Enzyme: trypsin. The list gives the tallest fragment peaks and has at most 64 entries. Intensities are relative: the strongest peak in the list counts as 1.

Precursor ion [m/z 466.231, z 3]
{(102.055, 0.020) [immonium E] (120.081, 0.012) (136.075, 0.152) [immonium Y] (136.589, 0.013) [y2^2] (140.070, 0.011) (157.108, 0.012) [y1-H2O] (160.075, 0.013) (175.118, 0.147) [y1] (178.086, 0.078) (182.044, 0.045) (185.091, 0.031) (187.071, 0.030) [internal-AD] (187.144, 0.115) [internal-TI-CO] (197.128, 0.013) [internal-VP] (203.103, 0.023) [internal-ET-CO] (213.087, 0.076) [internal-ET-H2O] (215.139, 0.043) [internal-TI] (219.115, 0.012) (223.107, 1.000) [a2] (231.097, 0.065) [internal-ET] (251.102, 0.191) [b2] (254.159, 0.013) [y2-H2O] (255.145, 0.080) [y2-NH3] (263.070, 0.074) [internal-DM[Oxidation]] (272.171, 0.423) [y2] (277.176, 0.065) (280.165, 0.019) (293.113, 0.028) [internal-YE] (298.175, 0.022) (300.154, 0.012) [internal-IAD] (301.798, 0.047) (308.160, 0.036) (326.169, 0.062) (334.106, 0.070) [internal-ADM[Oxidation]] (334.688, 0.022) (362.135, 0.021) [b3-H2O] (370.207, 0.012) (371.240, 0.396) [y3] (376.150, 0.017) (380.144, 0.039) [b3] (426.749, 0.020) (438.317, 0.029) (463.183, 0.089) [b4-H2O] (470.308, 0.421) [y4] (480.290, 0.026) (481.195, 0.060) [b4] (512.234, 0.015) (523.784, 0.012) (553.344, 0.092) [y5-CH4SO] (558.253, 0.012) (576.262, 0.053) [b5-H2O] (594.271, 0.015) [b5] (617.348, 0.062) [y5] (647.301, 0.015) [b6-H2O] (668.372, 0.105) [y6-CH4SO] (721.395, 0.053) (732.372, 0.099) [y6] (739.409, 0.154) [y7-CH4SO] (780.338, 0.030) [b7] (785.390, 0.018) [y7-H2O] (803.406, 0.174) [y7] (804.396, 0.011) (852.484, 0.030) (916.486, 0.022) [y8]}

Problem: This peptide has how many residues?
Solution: 12 amino acid residues.

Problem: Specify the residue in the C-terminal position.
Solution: The residue is arginine (R).

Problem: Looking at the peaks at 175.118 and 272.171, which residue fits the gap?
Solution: A gap of 97.053 fits proline (P), residue mass 97.053.

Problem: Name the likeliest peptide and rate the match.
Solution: SYETIADM[Oxidation]VVPR - confident

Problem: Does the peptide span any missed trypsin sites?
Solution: No, none.

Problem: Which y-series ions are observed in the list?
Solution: y1, y2, y3, y4, y5, y6, y7 and y8.

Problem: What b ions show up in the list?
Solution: b2, b3, b4, b5 and b7.